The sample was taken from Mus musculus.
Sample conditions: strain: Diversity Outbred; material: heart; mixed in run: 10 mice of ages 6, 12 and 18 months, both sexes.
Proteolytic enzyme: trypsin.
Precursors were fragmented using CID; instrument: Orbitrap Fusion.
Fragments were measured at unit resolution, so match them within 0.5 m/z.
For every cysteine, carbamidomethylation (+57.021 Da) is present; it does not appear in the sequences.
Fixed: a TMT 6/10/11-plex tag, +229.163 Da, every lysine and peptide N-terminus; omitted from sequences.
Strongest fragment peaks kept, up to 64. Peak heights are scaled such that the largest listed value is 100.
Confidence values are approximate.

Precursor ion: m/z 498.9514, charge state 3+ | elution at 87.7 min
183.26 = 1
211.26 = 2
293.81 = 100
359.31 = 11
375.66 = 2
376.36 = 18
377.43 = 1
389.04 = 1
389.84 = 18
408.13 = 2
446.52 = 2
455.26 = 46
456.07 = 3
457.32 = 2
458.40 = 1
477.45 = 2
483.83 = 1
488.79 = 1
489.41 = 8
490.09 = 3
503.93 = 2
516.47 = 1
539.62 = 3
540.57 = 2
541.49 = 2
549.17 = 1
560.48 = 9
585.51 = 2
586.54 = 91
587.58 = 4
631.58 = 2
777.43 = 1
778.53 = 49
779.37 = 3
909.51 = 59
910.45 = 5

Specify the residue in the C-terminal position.
Lysine [K].

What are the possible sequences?
QSADFMPLK
ID confidence: secure, 99%
Alternative assignments: none close

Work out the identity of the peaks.
y3++ 293.81, y4++ or y1-NH3+ 359.31, y1+ 376.36, y1+ iso1 377.43, b5++ 389.84, b6-H2O++ 446.52, b6++ 455.26, y2+ 489.41, b7++ 503.93, b8++ or y8-H2O++ 560.48, y3+ 586.54, y3+ iso1 587.58, b5+ 778.53, b5+ iso1 779.37, b6+ 909.51, b6+ iso1 910.45

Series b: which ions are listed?
b5, b6 and b7.

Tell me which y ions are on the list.
y1, y2 and y3.

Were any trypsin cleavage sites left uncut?
Missed sites: 0.

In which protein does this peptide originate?
Atypical kinase COQ8A, mitochondrial (Coq8a, Q60936), residues 299 to 307.